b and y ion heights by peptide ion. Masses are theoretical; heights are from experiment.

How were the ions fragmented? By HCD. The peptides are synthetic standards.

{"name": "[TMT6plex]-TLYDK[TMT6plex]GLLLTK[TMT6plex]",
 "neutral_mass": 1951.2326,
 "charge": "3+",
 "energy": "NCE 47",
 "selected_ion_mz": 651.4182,
 "mzs": [331.218, 376.276, 444.302, 477.323, 540.329, 568.839, 590.407, 607.365, 615.931, 625.381, 673.445, 681.924, 703.492, 722.392, 738.466, 754.976, 811.518, 816.576, 873.597, 1079.650, 1249.756],
 "intensities": [100, 62, 43, 56, 6, 21, 32, 15, 12, 21, 2, 10, 18, 51, 3, 2, 1, 4, 11, 1, 2],
 "label": ["b1", "y1", "b2", "y2", "b5++", "b6++", "y3", "b3", "y7++", "b7++", "y8++", "b8++", "y4", "b4", "b9++", "y9++", "y10++", "y5", "y6", "b5", "b7"]}

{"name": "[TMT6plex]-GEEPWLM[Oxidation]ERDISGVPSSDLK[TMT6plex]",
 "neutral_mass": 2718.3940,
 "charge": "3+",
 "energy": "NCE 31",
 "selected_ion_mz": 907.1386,
 "mzs": [376.276, 489.360, 545.277, 875.504, 922.956, 1116.028],
 "intensities": [20, 80, 40, 100, 20, 40],
 "label": ["y1", "y2", "b3", "y6", "b14++", "b18++"]}

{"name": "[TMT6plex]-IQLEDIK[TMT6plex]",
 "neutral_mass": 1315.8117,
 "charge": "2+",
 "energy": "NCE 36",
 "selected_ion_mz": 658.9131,
 "mzs": [343.254, 376.276, 471.313, 489.360, 584.397, 604.387, 713.440, 733.429, 828.466, 846.513, 941.551, 974.572],
 "intensities": [89, 71, 63, 100, 26, 35, 32, 46, 95, 37, 26, 59],
 "label": ["b1", "y1", "b2", "y2", "b3", "y3", "b4", "y4", "b5", "y5", "b6", "y6"]}

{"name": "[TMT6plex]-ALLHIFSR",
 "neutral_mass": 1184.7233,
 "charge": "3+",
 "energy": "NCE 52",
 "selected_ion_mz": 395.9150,
 "mzs": [175.119, 262.151, 301.207, 409.219, 414.291, 522.303, 527.375],
 "intensities": [19, 5, 100, 6, 37, 3, 4],
 "label": ["y1", "y2", "b1", "y3", "b2", "y4", "b3"]}

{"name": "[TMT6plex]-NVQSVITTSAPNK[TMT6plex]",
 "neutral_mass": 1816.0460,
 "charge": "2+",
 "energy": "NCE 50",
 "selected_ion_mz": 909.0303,
 "mzs": [344.213, 376.276, 443.282, 490.319, 571.340, 587.371, 658.372, 757.441, 870.525],
 "intensities": [100, 16, 39, 7, 43, 14, 32, 8, 2],
 "label": ["b1", "y1", "b2", "y2", "b3", "y3", "b4", "b5", "b6"]}

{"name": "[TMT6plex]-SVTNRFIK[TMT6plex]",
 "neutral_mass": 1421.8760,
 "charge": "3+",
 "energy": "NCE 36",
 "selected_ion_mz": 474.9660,
 "mzs": [245.184, 317.202, 376.276, 394.235, 396.768, 416.271, 467.769, 489.360, 504.314, 517.318, 524.311, 553.848, 631.361, 636.428],
 "intensities": [1, 10, 100, 27, 5, 21, 6, 52, 6, 18, 6, 8, 9, 31],
 "label": ["y2++", "b1", "y1", "b5++", "y4++", "b2", "b6++", "y2", "y6++", "b3", "b7++", "y7++", "b4", "y3"]}